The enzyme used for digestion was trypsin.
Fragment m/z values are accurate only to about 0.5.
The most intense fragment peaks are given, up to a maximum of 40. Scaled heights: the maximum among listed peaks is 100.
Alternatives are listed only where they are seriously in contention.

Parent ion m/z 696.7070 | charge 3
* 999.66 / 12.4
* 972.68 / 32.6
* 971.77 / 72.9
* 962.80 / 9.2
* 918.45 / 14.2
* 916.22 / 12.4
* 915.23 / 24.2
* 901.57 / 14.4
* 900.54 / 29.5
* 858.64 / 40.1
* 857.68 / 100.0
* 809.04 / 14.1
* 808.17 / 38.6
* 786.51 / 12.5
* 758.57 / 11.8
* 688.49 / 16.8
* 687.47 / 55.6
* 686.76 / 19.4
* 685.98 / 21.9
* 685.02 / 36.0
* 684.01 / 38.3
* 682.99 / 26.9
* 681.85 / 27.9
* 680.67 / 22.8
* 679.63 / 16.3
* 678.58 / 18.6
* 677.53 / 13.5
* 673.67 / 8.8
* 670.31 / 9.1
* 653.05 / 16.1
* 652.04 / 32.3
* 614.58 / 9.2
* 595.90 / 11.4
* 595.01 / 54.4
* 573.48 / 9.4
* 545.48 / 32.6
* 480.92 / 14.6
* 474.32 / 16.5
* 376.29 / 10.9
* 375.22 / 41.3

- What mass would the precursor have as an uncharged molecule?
  2087.099 Da; that is (m/z − 1.00728) times 3.

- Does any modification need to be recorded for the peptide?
  Yes, this peptide carries oxidation on M2.

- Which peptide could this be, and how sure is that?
  RM(+15.99)TDLEVVEVNVNVVDIK (confident)

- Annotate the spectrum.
  857.68 [b15++] | 971.77 [b17++] | 687.47 [y6] | 595.01 [b10++] | 375.22 [y3] | 808.17 [b14++] | 545.48 [b9++] | 652.04 [b11++] | 900.54 [y8] | 915.23 [b16++] | 688.49 [y6 M+1] | 474.32 [y4] | 480.92 [b8++] | 901.57 [y8 M+1] | 786.51 [y7] | 999.66 [y9] | 758.57 [b13++] | 376.29 [y3 M+1] | 573.48 [y5] | 614.58 [y11++] | 670.31 [y6-NH3]